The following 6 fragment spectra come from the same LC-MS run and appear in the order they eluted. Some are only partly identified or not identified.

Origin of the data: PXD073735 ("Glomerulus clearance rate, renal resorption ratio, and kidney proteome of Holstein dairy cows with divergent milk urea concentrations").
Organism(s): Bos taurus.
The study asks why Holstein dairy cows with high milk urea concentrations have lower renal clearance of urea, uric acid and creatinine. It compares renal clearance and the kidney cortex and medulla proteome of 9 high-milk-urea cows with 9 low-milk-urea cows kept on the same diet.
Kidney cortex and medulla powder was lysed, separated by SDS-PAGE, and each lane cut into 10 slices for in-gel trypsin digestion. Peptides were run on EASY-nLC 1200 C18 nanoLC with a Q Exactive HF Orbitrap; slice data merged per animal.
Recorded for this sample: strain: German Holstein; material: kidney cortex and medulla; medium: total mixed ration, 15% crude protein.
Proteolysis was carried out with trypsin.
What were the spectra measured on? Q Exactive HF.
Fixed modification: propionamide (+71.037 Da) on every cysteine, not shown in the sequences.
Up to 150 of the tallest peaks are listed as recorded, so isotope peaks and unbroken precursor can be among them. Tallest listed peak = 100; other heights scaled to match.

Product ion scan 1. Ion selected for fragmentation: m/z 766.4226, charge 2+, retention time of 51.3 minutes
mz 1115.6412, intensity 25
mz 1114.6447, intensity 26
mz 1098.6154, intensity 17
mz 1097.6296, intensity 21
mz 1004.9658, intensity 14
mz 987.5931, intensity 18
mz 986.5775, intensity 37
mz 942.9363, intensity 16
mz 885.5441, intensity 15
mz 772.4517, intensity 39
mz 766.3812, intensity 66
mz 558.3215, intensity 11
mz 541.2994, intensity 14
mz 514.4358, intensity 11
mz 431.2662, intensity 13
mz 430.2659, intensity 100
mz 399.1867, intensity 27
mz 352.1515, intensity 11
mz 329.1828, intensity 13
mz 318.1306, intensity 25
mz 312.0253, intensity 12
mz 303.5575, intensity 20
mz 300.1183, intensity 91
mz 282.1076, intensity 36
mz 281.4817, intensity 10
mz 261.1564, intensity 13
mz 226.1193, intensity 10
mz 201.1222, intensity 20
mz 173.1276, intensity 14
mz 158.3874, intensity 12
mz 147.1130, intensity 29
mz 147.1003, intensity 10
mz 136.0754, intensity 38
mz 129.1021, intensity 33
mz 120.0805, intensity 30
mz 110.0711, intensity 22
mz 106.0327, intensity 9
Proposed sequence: no peptide assigned

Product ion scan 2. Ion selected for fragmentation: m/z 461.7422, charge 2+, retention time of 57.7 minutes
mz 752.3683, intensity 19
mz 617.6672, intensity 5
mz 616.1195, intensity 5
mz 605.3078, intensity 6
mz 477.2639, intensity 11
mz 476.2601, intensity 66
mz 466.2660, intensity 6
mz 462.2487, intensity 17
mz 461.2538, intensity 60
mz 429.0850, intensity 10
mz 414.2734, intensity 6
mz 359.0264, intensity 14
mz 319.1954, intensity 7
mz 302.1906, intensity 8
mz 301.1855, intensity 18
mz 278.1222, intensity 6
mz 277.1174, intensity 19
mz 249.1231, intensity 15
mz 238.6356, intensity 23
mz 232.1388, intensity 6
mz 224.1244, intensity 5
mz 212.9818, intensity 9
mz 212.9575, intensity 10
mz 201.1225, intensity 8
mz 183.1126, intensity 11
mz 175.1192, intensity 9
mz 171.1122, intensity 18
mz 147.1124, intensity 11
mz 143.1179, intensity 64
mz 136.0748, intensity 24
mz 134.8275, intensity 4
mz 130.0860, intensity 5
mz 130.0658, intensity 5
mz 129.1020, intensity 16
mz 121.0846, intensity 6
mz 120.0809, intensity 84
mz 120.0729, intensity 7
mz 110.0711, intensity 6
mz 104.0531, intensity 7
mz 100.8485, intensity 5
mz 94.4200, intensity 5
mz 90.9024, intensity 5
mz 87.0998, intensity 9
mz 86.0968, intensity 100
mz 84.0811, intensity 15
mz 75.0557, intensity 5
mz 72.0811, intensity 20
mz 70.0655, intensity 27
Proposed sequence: GIFEPFGR [moderate]
Interpreted peaks:
* 175.1192 = y1
* 232.1388 = y2
* 476.2601 = y4
* 238.6356 = y4²⁺
* 605.3078 = y5
* 752.3683 = y6
* 171.1122 = b2
* 143.1179 = a2
* 249.1231 = internal FE-CO
* 277.1174 = internal FE
* 70.0655 = Imm-P
* 86.0968 = Imm-L/I
* 120.0809 = Imm-F
* 87.0998 = Imm-L/I 13C
* 121.0846 = Imm-F 13C
* 278.1222 = internal FE 13C
* 477.2639 = y4 13C

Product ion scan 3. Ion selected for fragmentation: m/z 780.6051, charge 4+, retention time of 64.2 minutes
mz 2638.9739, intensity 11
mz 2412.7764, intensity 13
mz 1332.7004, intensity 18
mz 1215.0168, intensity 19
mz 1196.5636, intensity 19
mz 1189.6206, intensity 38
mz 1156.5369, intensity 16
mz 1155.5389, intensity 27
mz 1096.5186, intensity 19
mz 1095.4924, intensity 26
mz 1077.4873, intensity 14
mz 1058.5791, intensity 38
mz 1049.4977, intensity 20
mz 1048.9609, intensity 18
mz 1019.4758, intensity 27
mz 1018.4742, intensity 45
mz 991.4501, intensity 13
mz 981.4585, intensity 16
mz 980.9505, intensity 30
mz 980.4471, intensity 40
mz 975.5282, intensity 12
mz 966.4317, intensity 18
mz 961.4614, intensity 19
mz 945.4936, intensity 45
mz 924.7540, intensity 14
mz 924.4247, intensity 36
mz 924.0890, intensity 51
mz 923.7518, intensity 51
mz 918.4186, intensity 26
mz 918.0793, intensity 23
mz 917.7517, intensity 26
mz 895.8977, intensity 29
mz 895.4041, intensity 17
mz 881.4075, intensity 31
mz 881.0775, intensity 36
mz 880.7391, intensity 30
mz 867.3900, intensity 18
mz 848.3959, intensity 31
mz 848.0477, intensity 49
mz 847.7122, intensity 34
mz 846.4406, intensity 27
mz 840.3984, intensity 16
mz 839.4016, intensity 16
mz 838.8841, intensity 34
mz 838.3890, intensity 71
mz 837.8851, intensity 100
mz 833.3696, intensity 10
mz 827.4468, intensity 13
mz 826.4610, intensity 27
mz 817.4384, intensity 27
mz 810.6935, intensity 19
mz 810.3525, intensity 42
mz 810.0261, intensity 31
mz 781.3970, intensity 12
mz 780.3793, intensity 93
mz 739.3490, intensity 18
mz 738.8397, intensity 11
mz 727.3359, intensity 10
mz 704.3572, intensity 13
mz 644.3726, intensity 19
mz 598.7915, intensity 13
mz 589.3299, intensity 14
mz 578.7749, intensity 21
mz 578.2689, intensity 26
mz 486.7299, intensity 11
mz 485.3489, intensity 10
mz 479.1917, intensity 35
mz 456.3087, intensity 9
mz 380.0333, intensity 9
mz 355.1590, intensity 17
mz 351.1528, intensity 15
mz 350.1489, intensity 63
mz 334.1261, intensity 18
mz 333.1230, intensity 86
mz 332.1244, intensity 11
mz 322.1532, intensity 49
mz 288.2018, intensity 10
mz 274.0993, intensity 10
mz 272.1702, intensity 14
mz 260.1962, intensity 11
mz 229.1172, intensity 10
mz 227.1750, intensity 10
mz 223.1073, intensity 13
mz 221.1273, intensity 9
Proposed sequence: unidentified
Some peaks fit a peptide that may have been co-isolated: EGSVMLQIDVDTVR [z=2] - y5 589.3299, y6 704.3572, y7 817.4384, y8 945.4936, y9 1058.5791, y10 1189.6206

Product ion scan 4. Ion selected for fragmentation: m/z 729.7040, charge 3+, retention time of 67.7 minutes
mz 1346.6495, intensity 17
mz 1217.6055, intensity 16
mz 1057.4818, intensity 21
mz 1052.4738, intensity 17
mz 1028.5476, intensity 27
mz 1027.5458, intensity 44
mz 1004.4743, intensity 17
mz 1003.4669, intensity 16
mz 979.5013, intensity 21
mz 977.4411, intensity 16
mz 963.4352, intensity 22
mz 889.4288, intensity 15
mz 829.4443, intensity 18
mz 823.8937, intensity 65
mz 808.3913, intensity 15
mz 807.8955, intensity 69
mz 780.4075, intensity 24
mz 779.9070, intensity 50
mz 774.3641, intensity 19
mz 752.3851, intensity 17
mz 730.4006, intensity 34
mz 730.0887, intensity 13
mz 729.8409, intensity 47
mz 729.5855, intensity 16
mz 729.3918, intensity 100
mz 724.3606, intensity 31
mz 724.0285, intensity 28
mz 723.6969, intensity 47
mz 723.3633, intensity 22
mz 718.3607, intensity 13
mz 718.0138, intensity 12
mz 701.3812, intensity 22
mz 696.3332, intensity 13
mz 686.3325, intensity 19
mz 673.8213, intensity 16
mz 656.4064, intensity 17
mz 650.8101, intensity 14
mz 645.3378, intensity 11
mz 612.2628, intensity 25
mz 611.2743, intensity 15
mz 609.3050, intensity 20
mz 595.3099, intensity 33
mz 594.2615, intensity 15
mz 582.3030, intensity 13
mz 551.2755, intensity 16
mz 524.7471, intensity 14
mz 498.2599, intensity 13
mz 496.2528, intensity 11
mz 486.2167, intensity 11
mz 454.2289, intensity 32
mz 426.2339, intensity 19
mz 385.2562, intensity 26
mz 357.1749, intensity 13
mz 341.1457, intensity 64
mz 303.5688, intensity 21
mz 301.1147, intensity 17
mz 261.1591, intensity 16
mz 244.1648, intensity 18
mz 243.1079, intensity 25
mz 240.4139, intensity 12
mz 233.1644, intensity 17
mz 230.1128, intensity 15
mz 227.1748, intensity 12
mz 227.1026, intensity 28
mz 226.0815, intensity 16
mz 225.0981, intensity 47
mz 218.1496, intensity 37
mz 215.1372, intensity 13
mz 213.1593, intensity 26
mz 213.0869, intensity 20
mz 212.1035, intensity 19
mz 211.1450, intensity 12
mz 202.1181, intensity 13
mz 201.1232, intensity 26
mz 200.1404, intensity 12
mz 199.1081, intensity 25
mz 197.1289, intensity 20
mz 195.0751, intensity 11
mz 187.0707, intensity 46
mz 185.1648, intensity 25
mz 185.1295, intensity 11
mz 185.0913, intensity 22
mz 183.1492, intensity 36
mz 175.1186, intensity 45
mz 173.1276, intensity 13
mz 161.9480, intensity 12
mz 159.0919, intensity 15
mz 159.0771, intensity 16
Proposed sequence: no reliable match

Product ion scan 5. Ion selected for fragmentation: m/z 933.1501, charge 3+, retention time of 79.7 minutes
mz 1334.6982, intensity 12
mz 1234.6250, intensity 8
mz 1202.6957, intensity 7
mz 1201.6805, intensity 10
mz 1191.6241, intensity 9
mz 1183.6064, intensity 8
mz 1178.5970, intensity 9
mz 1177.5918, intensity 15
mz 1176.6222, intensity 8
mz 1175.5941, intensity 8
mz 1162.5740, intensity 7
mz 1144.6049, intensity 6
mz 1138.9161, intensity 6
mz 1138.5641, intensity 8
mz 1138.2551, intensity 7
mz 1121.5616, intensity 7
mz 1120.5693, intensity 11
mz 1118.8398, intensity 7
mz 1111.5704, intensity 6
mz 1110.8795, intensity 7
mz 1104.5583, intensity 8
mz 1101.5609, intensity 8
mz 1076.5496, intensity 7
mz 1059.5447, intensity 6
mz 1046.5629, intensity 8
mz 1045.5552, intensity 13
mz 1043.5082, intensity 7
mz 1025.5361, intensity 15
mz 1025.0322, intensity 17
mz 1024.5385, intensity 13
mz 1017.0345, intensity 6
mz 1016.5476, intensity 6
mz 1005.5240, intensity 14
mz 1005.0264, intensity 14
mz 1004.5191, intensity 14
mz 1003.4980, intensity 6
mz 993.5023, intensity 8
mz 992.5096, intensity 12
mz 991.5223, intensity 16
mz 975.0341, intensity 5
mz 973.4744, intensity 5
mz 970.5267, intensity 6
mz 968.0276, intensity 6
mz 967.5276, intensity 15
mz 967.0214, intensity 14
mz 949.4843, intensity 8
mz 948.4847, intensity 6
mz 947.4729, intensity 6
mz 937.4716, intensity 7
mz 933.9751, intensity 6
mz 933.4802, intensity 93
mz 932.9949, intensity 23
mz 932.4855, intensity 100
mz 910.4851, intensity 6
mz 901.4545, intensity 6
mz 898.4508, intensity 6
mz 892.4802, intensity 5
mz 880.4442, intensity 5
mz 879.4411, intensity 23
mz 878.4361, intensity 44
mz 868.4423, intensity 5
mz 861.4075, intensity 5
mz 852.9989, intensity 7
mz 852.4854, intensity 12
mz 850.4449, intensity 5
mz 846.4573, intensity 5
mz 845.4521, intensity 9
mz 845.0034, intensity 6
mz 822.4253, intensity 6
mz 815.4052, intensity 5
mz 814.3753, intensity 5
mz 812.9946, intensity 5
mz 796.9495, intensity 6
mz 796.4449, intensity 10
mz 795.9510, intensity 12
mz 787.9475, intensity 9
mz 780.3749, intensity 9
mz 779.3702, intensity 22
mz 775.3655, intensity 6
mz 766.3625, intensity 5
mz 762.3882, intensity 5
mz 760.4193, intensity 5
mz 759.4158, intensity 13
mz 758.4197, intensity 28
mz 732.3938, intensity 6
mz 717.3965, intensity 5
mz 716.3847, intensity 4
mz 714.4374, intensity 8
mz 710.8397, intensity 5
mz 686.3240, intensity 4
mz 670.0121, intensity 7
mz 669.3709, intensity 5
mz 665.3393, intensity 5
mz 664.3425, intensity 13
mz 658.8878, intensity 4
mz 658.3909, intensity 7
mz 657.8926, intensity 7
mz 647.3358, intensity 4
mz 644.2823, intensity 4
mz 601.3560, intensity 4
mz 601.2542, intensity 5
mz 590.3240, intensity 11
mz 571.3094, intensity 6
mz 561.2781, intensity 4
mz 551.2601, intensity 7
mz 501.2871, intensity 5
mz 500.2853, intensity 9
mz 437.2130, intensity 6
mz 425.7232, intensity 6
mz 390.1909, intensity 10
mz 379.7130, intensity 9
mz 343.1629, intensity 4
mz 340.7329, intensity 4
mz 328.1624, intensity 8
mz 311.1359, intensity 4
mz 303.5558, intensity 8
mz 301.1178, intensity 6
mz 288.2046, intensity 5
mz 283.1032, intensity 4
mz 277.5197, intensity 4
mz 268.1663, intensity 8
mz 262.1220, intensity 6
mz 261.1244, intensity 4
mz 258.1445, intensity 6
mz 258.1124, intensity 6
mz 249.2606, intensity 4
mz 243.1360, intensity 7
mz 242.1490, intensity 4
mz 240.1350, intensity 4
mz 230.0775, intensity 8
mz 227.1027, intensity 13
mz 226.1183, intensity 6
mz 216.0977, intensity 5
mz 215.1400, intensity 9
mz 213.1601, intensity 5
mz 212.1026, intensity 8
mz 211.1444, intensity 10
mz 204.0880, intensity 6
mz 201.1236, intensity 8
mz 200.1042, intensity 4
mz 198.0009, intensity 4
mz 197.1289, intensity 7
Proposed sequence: not identified

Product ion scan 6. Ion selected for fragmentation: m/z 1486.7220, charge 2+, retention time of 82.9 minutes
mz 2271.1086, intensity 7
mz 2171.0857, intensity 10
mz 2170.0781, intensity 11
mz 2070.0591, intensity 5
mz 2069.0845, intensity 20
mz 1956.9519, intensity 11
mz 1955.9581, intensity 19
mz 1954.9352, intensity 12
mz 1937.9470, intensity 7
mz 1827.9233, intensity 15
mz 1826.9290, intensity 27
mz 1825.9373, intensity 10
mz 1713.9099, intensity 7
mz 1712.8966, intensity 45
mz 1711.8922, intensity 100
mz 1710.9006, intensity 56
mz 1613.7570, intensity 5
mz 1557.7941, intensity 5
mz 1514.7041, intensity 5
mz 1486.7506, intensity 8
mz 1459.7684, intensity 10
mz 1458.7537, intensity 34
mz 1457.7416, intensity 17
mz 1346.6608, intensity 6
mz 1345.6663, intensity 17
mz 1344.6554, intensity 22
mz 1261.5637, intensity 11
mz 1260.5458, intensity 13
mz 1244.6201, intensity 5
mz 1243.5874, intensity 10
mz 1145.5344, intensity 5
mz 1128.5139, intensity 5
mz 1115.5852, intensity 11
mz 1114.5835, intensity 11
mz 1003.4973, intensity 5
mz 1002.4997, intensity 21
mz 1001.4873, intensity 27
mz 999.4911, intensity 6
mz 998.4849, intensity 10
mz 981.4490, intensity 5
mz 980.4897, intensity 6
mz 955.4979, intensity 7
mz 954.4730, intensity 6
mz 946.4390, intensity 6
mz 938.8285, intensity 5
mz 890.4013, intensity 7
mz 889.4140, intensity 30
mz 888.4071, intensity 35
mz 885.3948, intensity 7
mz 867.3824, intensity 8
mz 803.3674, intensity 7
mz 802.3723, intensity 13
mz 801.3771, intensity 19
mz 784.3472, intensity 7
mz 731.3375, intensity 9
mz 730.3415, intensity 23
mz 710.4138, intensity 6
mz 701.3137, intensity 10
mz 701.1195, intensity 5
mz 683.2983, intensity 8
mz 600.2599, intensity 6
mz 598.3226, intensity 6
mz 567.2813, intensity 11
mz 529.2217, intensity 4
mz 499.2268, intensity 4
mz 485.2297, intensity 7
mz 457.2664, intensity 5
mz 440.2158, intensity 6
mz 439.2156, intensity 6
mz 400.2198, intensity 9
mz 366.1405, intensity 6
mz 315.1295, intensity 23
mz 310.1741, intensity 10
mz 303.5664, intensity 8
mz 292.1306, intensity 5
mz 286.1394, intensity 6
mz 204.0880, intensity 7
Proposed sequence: no peptide assigned
Some peaks fit a peptide that may have been co-isolated: AQDLGDTTTLEDPGVITEILSAYQEYK [z=2] - y2 310.1741, b3 315.1295, y3 439.2156, y4 567.2813, b6 600.2599, b7 701.3137, y5 730.3415, y6 801.3771, y7 888.4071, y8 1001.4873, y9 1114.5835, b11 1145.5344, y15 1710.9006, b21 2170.0781